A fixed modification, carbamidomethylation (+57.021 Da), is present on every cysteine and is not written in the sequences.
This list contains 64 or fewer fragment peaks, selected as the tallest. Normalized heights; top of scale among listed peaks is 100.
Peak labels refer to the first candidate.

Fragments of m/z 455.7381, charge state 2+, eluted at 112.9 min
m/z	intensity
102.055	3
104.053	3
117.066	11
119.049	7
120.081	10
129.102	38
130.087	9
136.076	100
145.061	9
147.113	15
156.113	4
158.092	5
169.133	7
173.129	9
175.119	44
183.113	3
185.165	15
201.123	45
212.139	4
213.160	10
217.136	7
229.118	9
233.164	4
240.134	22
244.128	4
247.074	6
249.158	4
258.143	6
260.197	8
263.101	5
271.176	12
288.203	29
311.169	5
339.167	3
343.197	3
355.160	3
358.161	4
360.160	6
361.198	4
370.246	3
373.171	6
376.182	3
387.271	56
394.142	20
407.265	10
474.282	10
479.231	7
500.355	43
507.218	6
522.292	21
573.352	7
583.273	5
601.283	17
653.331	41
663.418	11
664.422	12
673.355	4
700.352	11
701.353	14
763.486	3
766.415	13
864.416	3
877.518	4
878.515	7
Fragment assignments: {"104.053": "imm. M", "117.066": "a(2)", "120.081": "imm. F", "129.102": "y(1)-H2O", "130.087": "y(1)-NH3", "145.061": "b(2)", "147.113": "y(1)", "240.134": "b(3)-H2O", "258.143": "b(3)", "260.197": "y(2)", "360.160": "internal LMD", "394.142": "internal MDF", "407.265": "y(3)", "522.292": "y(4)", "653.331": "y(5)", "766.415": "y(6)"}
Assignment: GSLMDFIK
Reliability: 99%
Mods: none
Molecular formula: C41H67N9O12S
Precursor mass error: -1.5 ppm
Explained intensity: 29%
Bond coverage: 6 of 7
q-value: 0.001
Taxon: Mus musculus
Likely co-fragmented peptide: DLEKDVYLVIR (3+), giving y(1) 175.119, b(2) 229.118, y(2) 288.203, b(3) 358.161, y(3) 387.271, y(4) 500.355, b(5) 601.283, y(5) 663.418, b(6) 700.352, y(7) 877.518

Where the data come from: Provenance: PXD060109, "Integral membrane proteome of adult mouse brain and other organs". The sample derives from Mus musculus. The sample: genotype: wild type; material: spleen; extract: integral membrane fraction (carbonate-extracted); time: adult. Cleaved with trypsin.